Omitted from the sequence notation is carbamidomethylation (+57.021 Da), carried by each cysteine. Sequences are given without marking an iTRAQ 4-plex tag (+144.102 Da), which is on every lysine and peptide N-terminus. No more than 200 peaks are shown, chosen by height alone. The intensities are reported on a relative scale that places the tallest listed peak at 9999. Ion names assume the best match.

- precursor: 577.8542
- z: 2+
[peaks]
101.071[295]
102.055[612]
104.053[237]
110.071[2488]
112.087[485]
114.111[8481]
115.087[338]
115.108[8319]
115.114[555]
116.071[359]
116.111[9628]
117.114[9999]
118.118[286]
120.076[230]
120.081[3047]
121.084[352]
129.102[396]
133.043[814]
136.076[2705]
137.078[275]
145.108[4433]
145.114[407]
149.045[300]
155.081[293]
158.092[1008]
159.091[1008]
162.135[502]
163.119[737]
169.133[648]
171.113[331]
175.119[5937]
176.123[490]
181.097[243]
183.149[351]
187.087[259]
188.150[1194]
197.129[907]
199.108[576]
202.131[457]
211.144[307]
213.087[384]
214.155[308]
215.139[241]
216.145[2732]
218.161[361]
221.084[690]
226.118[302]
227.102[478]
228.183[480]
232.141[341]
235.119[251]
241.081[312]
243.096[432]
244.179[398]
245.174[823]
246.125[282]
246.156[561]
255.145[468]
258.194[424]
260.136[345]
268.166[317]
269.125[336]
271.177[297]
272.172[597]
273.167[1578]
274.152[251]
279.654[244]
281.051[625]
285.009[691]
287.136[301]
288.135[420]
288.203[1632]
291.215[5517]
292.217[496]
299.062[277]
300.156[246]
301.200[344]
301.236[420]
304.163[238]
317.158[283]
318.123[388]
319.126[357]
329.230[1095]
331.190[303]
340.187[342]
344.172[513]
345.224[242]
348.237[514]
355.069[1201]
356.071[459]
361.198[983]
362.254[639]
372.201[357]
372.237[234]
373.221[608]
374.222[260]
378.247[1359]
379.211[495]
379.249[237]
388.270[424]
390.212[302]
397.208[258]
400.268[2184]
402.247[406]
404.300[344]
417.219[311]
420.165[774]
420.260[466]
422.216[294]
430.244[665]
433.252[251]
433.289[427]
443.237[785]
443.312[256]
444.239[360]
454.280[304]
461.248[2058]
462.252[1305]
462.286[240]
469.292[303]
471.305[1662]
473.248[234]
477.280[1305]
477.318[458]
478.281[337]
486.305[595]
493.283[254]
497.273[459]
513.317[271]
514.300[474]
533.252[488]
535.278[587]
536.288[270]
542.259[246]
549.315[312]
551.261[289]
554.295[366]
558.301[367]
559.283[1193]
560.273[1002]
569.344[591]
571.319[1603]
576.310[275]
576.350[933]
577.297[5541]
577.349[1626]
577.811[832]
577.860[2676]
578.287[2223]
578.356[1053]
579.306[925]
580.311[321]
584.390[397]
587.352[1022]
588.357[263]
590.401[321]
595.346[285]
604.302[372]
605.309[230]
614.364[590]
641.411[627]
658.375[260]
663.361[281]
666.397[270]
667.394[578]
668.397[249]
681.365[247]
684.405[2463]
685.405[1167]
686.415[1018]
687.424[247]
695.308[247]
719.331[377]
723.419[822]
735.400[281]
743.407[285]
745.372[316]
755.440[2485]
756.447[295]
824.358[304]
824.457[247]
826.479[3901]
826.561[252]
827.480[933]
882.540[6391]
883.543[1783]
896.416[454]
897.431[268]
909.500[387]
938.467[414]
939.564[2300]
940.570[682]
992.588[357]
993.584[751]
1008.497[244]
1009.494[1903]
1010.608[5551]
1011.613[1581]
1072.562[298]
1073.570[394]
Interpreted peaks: Imm-E 102.06, Imm-R-NH3 112.09, reporter ion 114.11, reporter ion 115.11, reporter ion 115.11, reporter ion 116.11, reporter ion 117.11, reporter ion iso1 118.12, cleaved tag 145.11, y1-NH3 158.09, y1 175.12, y1 iso1 176.12, a1 188.15, b1 216.15, int LGP 268.17, y2-NH3 287.14, a2 301.24, y2 304.16, b2 329.23, int PIE 340.19, int GPIE 397.21, b3 400.27, a4 443.31, b4 471.31, y4-NH3 497.27, y4 514.30, y5-NH3 554.30, parent-NH3²⁺ 569.34, y5 571.32, b5 584.39, b6 641.41, y6-H2O 666.40, y6 684.41, y6 iso1 685.41, y7 755.44, y7 iso1 756.45, y8 826.48, y8 iso1 827.48, y9 939.56, y9 iso1 940.57
ID: AIAALGPIER [firm]
Formula: C49[13C]3H91N14[15N]O14
Theoretical neutral mass: 1153.6941 Da
Mass error: -0.2 ppm
Matched intensity: 41%
From protein: Mitochondrial-processing peptidase subunit beta (Pmpcb, Q9CXT8)
Protein positions: 464-473
Species: Mus musculus
Precursor neutral mass: 1153.694 Da
Cleavage: one end was not made by the enzyme
Order not fixed by the main ion series: P7-I8

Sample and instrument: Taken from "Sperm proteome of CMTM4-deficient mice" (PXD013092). The sample analysed here came from Mus musculus. Conditions of this sample: material: sperm; itraq mix: Cmtm4 knockout and wild type. The sample was digested using trypsin. Run on Q Exactive.